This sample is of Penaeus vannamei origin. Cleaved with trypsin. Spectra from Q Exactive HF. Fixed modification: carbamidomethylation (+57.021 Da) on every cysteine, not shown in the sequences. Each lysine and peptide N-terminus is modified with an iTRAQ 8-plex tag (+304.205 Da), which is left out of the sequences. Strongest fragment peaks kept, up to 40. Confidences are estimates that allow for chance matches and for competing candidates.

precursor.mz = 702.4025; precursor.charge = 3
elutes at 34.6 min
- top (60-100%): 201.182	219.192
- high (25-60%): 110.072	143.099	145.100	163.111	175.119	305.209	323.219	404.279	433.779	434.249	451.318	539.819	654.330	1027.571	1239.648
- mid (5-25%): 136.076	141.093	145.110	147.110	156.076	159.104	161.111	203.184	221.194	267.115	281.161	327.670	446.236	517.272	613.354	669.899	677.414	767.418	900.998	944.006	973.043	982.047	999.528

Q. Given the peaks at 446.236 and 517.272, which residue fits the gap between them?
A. Here the gap is 71.036, a match for alanine (A) with its residue mass of 71.037.

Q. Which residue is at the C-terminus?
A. The residue is arginine (R).

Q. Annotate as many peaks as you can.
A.
y1 +R 175.119
y4 +AAE 446.236
y5 +A 517.272
y6 +H 654.330
y6++ 327.670
y7 +I 767.418
y9 +FI 1027.571
y11 +PD 1239.648
b1 +E 434.249
b2++ +K 433.779
b4++ +PD 539.819
b5++ +F 613.354
b6++ +I 669.899
imm H 110.072

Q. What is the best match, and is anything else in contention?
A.
1. EKPDFIIHAAAER [99%]